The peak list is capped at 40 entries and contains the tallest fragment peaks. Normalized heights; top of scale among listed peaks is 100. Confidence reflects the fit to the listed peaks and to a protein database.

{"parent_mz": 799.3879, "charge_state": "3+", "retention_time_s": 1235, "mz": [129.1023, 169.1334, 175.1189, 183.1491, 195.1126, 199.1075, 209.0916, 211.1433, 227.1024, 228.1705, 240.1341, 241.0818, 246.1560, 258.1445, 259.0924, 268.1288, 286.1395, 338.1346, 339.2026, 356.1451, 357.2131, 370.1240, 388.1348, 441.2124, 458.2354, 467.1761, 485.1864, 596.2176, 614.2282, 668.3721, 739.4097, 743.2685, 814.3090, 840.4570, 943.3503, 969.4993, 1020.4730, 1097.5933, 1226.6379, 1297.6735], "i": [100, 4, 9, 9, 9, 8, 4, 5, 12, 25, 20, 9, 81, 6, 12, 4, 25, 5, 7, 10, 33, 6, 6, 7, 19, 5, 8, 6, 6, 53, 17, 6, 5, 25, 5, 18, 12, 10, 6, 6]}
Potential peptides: {"VKEPEEEEEAEKETAPLPDAR": 0.99}
Mods: none
Chemical formula: C101H162N26O41
Intensity explained: 72%
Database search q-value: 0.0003
Stretches of unproven order: V1-K2, P4-E9, P16-L17, P18-D19
Marked peaks:
- 246.1560: y2
- 668.3721: y6
- 357.2131: b3
- 840.4570: y8
- 228.1705: b2
- 240.1341: KE-H2O internal
- 458.2354: y4
- 969.4993: y9
- 739.4097: y7
- 1020.4730: y18^2
- 227.1024: EP internal
- 259.0924: EE internal
- 356.1451: EPE internal
- 1097.5933: y10
- 241.0818: EE-H2O internal
- 175.1189: y1
- 485.1864: EPEE internal
- 199.1075: EP-CO internal
- 339.2026: b3-H2O
- 441.2124: y4-NH3
- 258.1445: KE internal
- 743.2685: PEEEEE internal
- 388.1348: EEE internal
- 614.2282: PEEEE internal
- 1297.6735: y12
- 1226.6379: y11
- 370.1240: EEE-H2O internal
- 211.1433: b2-NH3
- 338.1346: EPE-H2O internal
- 209.0916: EP-H2O internal

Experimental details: Experimental condition: organism: Alternaria alternata; material: resting conidia. The digestion used trypsin. The experiment used Q Exactive as its mass spectrometer.